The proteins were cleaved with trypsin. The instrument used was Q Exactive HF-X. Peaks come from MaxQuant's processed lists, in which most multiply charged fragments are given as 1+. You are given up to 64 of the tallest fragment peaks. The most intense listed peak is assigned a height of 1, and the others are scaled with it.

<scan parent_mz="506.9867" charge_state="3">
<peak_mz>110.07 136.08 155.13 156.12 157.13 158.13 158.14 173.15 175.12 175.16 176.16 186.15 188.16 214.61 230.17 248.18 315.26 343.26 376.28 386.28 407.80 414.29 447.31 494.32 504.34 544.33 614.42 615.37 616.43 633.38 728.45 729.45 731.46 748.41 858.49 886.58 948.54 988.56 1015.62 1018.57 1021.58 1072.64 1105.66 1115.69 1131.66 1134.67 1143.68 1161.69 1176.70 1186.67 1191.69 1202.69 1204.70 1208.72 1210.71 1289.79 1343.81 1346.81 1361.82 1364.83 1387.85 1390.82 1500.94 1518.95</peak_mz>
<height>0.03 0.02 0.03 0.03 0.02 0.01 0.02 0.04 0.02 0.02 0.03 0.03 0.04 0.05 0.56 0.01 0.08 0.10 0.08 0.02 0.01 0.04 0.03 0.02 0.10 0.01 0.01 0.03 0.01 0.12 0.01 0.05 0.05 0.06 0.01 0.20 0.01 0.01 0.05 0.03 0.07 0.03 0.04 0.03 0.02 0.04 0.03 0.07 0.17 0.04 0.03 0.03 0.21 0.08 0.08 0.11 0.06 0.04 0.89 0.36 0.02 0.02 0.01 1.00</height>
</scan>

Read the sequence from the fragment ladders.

With m/z 506.9867 and charge 3+, the precursor has a neutral mass of 1517.938 Da.

y ladder, read from the C-terminal end, beginning with water plus a proton (19.018):
y1 376.28: +357.26 = K(+229.16)
y2 447.31: +71.03 = A
y3 504.34: +57.03 = G
y4 633.38: +129.04 = E
y5 748.41: +115.03 = D
y6 1105.66: +357.25 = K(+229.16)
y7 1176.70: +71.04 = A
Remainder from the last y ion to MH+: 342.25 = L/I with the terminal +229.16

Starting from a proton (1.007), the b series reads from the N-terminus:
b1 343.26: +342.25 = L/I with the terminal +229.16
b2 414.29: +71.03 = A
b4 886.58: +472.29 = a gap that fits D + K(+229.16) (order open)
b5 1015.62: +129.04 = E
b6 1072.64: +57.02 = G
b7 1143.68: +71.04 = A
Delta mass, final b ion to full peptide (MH+ minus water): 357.25 = K(+229.16)

Calculated mass 1517.939 Da; matched peptide [+229.1629]-IAK[+229.1629]DEGAK[+229.1629]. Caveat: nothing in these steps tells L from I.

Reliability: 99%
Annotated peaks: [(1518.95, "parent"), (230.17, "whole tag"), (886.58, "b4"), (1176.70, "y7"), (633.38, "y4"), (343.26, "b1"), (504.34, "y3"), (376.28, "y1"), (315.26, "a1"), (748.41, "y5"), (1015.62, "b5"), (1105.66, "y6"), (414.29, "b2"), (1115.69, "a7"), (1072.64, "b6"), (615.37, "y4-H2O"), (1143.68, "b7"), (447.31, "y2"), (386.28, "b3²⁺"), (544.33, "y6-H2O²⁺")]